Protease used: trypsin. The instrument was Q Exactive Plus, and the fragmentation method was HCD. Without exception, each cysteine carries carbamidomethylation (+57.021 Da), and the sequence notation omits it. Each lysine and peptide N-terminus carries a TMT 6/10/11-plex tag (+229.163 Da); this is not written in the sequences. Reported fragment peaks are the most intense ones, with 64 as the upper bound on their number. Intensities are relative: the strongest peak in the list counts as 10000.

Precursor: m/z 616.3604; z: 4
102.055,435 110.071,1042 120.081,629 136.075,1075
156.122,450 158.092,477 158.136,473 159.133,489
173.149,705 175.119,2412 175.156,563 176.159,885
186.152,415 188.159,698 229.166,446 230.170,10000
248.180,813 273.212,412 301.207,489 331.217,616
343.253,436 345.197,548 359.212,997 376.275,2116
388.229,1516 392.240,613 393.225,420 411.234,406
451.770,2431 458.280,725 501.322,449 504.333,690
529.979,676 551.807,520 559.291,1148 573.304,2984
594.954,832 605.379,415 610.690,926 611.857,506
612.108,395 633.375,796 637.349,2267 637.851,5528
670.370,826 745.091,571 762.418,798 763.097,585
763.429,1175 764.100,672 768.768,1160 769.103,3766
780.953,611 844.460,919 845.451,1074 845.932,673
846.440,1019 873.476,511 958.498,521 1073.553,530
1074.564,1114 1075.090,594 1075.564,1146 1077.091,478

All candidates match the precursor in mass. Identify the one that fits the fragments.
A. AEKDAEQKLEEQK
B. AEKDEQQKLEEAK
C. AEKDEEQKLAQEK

The answer is A. How many b and y ions match? 10 for A, 4 for B and 6 for C.

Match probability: 99%
Explained peaks:
| m/z | ion |
|---|---|
| 376.275 | y1+ +K |
| 504.333 | y2+ +Q |
| 633.375 | y3+ +E |
| 762.418 | y4+ +E |
| 780.953 | y9++ |
| 301.207 | b1+ +A |
| 451.770 | b4++ +EKD |
| 551.807 | b6++ +AE |
| 529.979 | b8+++ +QK |
| 610.690 | b10+++ +LE |
| 273.212 | a1+ |
| 611.857 | precursor-H2O++++ |
| 612.108 | precursor-NH3++++ |
| 102.055 | imm E |
| 230.170 | tag ion |